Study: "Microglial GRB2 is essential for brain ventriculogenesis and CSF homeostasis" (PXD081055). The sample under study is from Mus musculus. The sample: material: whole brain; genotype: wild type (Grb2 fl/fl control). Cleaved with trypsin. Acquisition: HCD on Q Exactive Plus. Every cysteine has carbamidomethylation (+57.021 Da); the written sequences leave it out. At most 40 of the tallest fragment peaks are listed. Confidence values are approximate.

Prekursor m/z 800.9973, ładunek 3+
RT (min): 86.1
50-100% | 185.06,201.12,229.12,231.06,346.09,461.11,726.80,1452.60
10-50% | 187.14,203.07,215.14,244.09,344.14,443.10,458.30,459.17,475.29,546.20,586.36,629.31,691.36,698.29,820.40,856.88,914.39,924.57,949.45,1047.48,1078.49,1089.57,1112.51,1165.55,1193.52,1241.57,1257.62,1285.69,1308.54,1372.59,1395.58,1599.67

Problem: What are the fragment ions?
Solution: y4 at 475.29, y6 at 691.36, y7 at 820.40, y8 at 949.45, y9 at 1078.49, y10 at 1193.52, y11 at 1308.54, y12 at 1395.58, y12²⁺ at 698.29, y13 at 1452.60, y13²⁺ at 726.80, y14 at 1599.67, y15²⁺ at 856.88, y16²⁺ at 914.39, b2 at 231.06, b3 at 346.09, b4 at 461.11, b4-H2O at 443.10, a2 at 203.07, int DI-CO at 201.12, int DI at 229.12, int DDI at 344.14, int DDDI at 459.17

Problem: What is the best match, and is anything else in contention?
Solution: DDDDIDLFGSDDEEESEEAKK
How sure: very high

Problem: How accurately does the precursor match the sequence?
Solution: Theoretical m/z 800.9944; mass error +3.7 ppm.